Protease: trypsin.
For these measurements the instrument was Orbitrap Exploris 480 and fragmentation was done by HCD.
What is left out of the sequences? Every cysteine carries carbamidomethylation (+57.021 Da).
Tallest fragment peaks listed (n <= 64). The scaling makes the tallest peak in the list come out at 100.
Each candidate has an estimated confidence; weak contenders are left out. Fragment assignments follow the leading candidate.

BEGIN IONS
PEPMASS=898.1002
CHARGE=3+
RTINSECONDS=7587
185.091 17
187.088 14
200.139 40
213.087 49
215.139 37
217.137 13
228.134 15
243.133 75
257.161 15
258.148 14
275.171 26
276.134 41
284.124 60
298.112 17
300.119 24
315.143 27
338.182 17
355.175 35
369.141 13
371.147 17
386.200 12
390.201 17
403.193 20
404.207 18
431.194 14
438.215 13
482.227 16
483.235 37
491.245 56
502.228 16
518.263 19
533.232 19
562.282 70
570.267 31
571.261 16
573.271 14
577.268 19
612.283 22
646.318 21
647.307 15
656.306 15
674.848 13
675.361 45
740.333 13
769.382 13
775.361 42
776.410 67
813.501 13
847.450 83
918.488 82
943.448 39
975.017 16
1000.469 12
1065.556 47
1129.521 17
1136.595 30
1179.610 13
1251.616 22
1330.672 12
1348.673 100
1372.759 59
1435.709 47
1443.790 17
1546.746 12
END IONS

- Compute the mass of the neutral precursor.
  Multiplying (m/z − 1.00728) by 3 gives a neutral mass of 2691.279 Da.

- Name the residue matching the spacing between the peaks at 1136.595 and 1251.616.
  That is a gap of 115.021, so it matches aspartate (D) (residue mass 115.027).

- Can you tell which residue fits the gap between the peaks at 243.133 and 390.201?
  They sit 147.068 apart, and that matches phenylalanine (F) (residue mass 147.068).

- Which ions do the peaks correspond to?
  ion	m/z
internal-SP	185.09
internal-PD	213.09
a2	215.14
b2	243.13
y2-H2O	257.16
y2-NH3	258.15
y2	275.17
internal-FQ	276.13
internal-PDA	284.12
internal-SPD	300.12
internal-WQ	315.14
y6++	338.18
internal-PAW	355.18
y3-H2O	386.20
b3	390.20
internal-PDAF	431.19
internal-PAWQ	483.24
y4	491.25
internal-PDAFA	502.23
b4	518.26
y5	562.28
internal-PAWQS	570.27
b6	646.32
y13++	674.85
y6	675.36
b7	775.36
y7	776.41
y8	847.45
y9	918.49
b9	943.45
y10	1065.56
b10	1129.52
y11	1136.60
y12	1251.62
y13-H2O	1330.67
y13	1348.67
y14	1435.71
y15-NH3	1546.75

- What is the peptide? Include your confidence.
  LEFQGAEPAWQSPDAFAATIASEQK
Est. probability: 0.99

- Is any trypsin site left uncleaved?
  The peptide contains none.